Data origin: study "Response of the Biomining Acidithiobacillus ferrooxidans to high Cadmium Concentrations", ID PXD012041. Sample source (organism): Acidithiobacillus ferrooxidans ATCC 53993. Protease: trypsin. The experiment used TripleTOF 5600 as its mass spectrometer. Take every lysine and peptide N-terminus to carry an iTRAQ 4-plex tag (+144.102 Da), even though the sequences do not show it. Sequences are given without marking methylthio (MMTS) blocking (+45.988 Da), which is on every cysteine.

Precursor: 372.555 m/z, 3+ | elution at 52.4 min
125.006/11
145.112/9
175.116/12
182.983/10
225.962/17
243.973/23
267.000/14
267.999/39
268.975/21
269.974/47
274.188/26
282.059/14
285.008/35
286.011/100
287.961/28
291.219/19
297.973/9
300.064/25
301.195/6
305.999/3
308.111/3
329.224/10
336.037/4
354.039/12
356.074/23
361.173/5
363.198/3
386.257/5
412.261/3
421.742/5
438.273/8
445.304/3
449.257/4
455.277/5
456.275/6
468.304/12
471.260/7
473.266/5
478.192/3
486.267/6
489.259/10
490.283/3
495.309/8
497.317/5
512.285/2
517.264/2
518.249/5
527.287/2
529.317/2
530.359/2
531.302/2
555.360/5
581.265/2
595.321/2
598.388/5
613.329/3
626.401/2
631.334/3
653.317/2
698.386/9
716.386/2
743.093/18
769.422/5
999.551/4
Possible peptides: {"ALRLEDVR": "90%"}
Formula: C45[13C]3H86N15[15N]O14
Monoisotopic mass: 1114.6580 Da
Matched intensity: 12%
Backbone bonds with an ion: 5 of 7
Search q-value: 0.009
Stretches of unproven order: A1-L2, E5-D6
Peak assignments:
175.116 y1
274.188 y2
329.224 b2
421.742 b6++
468.304 b3-NH3
518.249 y4
613.329 y5-H2O
631.334 y5
769.422 y6-H2O